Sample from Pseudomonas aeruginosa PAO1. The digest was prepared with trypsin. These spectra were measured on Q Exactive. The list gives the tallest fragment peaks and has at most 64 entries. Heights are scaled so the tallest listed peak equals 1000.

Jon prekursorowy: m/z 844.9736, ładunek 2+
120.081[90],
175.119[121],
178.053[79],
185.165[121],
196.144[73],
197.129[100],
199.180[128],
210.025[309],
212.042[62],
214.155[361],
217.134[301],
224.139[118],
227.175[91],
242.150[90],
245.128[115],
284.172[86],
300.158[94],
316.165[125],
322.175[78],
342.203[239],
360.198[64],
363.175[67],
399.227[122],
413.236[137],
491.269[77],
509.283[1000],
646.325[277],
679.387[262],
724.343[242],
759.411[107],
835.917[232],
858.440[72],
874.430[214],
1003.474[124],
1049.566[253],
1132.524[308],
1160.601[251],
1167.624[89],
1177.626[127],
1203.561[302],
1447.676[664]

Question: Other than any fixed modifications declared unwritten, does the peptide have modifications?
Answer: No, nothing to report.

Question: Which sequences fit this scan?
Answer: ILDAVQEQLGIPQHK
Assignment confidence: 99%
Could also be: none

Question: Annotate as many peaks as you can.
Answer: 199.180: a2, 227.175: b2, 284.172: y2, 300.158: internal LDA, 342.203: b3, 363.175: internal PQH, 413.236: b4, 491.269: y4-H2O, 509.283: y4, 679.387: y6, 1049.566: y9, 1160.601: y10-NH3, 1177.626: y10
Apparently also in the isolation window: QLPFAEEDLSQAANR, charge 2, m/z 844.92; its peaks: 175.119: y1, 242.150: b2, 360.198: y3, 646.325: y6, 759.411: y7, 1003.474: y9, 1132.524: y10, 1203.561: y11, 1447.676: y13